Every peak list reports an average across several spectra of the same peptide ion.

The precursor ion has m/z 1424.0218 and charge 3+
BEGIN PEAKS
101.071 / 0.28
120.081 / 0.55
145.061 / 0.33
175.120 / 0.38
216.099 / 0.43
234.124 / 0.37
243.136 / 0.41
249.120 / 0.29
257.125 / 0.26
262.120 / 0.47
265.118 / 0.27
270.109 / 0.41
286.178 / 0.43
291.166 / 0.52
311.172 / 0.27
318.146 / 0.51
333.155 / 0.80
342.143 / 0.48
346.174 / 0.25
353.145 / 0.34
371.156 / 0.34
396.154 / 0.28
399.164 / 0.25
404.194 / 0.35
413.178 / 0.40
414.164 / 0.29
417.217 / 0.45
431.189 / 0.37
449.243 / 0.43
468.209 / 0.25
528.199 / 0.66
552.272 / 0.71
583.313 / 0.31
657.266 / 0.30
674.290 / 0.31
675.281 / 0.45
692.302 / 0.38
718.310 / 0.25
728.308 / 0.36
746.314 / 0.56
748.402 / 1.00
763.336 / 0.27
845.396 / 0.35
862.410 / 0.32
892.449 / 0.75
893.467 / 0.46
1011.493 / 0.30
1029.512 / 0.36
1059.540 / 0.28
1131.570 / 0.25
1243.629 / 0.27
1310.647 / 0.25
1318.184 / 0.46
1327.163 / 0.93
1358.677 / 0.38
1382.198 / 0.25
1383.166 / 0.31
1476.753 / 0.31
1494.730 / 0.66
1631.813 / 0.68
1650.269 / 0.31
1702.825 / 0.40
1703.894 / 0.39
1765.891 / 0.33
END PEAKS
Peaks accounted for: 291.166: y3 +SGK, 552.272: y5 +NF, 748.402: y7 +PV, 892.449: y9 +GS, 1029.512: y10 +H, 1243.629: y12 +LT, 1494.730: y15 +GGH, 1631.813: y16 +H, 1702.825: y17 +A, 1310.647: y26^2, 145.061: b2 +SG, 431.189: b5 +SQA, 1011.493: y10-H2O, 1476.753: y15-H2O, 342.143: b4-H2O, 413.178: b5-H2O, 414.164: b5-NH3, 528.199: b6-H2O, 675.281: b7-H2O, 746.314: b8-H2O, 845.396: b9-H2O, 216.099: int(SQ), 234.124: int(NF-CO), 243.136: int(LE), 262.120: int(NF), 265.118: int(YT), 270.109: int(PGD), 286.178: int(TAL), 311.172: int(PVN), 318.146: int(LGM(+15.99)), 371.156: int(PGDT), 417.217: int(VLGM(+15.99)), 449.243: int(YTAL), 583.313: int(PGDTVL), 101.071: immonium Q, 120.081: immonium F, 893.467: y9 isotope
Proposed peptide: SGSQAN(+0.98)FAVYTALLEPGDTVLGM(+15.99)N(+0.98)LAHGGHLTHGSPVNFSGK
Posterior probability: 90%
Modified residues: deamidation on N6, oxidation on M23 and deamidation on N24
Chemical formula: C187H285N51O62S
Cleavages seen: 12 of 41
Source protein: Serine hydroxymethyltransferase (glyA, P0A825)
Protein positions: 97-138
Protein's organism: Escherichia coli
Residues the ladder does not order: S1-G2, S3-A5, N6-P16, G17-L25, G28-H30, L31-T32, G34-S35, P36-V37, N38-F39, S40-K42

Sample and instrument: The sample was prepared from Escherichia coli. Ion dissociation was performed by HCD.